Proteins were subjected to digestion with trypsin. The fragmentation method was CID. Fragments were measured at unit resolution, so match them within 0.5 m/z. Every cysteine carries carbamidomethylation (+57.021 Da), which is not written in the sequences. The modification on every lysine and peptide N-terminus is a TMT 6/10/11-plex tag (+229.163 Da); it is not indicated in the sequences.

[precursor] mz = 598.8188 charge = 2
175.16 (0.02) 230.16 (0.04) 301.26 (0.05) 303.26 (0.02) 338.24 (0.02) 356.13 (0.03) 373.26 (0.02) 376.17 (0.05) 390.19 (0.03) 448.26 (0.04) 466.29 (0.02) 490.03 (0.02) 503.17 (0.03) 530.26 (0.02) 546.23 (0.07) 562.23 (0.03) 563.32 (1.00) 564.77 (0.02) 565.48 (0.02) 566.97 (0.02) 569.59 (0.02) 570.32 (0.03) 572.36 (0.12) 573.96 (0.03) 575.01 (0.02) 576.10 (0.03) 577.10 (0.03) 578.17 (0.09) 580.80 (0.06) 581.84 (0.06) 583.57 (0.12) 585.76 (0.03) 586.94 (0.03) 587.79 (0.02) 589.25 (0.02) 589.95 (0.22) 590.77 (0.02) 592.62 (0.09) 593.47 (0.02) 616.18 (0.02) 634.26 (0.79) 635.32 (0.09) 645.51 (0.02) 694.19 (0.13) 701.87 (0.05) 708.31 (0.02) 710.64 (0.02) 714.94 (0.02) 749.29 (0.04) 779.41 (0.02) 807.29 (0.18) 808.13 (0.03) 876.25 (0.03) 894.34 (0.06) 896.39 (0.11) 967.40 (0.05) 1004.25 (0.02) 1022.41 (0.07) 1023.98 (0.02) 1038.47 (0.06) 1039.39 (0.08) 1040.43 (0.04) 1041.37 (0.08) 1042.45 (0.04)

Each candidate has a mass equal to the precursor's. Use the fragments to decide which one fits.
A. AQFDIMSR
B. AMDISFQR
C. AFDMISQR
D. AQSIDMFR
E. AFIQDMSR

Choice C, AFDMISQR. Per candidate, the matched b and y ions number 6 for A, 7 for B, 14 for C, 5 for D and 6 for E.

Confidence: 99%
Peaks accounted for:
- 301.26: b1
- 303.26: y2
- 373.26: y3-NH3
- 390.19: y3
- 448.26: b2
- 503.17: y4
- 563.32: b3
- 589.95: parent-H2O^2
- 634.26: y5
- 635.32: y5+i
- 694.19: b4
- 749.29: y6
- 779.41: a5
- 807.29: b5
- 808.13: b5+i
- 876.25: b6-H2O
- 894.34: b6
- 896.39: y7
- 1022.41: b7